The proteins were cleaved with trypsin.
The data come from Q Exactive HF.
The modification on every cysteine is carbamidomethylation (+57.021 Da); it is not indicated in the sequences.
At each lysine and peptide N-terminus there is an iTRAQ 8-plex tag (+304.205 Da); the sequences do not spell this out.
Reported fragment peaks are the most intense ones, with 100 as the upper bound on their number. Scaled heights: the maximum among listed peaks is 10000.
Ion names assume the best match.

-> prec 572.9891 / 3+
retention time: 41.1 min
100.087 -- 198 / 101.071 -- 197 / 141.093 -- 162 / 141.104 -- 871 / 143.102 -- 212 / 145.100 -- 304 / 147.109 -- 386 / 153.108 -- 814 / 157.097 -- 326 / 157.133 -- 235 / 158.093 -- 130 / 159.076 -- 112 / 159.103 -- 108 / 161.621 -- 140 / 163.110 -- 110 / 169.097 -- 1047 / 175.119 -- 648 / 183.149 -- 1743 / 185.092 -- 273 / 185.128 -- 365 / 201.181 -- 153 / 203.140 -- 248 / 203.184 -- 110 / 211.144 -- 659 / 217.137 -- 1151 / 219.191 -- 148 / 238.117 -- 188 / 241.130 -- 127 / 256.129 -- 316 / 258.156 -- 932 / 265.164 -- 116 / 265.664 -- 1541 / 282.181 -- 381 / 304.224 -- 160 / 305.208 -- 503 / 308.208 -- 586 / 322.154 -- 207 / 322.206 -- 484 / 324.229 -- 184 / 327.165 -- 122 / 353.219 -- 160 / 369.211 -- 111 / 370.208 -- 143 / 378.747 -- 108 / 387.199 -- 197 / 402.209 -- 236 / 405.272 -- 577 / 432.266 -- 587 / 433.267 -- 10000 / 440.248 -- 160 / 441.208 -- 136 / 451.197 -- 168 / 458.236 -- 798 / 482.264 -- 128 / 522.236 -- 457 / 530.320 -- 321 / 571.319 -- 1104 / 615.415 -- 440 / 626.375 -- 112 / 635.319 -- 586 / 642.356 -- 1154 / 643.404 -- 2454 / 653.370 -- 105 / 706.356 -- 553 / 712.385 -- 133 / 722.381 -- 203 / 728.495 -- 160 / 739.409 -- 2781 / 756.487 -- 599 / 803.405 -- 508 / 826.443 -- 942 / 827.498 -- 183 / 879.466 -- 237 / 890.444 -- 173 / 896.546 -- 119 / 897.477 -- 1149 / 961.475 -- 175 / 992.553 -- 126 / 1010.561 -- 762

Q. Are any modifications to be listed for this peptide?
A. Yes. On the peptide: oxidation on M12.

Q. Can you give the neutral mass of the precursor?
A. Take the m/z, subtract 1.00728, multiply what remains by 3, and you get 1715.945 Da.

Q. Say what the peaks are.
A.
y1 +R 175.119
y2 +M[Oxidation] 322.154
y3 +E 451.197
y4 +A 522.236
y5 +L 635.319
y6 +A 706.356
y7 +P 803.405
y7^2 402.209
y8 +S 890.444
y9 +A 961.475
b1 +Q 433.267
b2 +P 530.320
b3 +L 643.404
b4 +L 756.487
y1-NH3 158.093
y2-CH4SO 258.156
y3-CH4SO 387.199
y4-CH4SO 458.236
y5-CH4SO 571.319
y6-CH4SO 642.356
y7-CH4SO 739.409
y7-CH4SO^2 370.208
y8-CH4SO 826.443
y9-CH4SO 897.477
y10-CH4SO 1010.561
b3-NH3 626.375
b6-H2O 896.546
a1 405.272
a3 615.415
a4 728.495
int PA-CO 141.104
int SP-CO 157.097
int LA-CO 157.133
int AS 159.076
int PA 169.097
int PL-CO 183.149
int SP 185.092
int LA 185.128
int PL 211.144
int ASP-H2O 238.117
int ASP 256.129
int PAL 282.181
int PLL 324.229
int ASPA 327.165
int PALA 353.219
int LASP 369.211
int PALAE 482.264
Imm-Q 101.071

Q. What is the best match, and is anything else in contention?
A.
  QPLLASPALAEM[Oxidation]R (prob. 0.99)

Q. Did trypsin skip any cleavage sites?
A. Missed cleavages: none.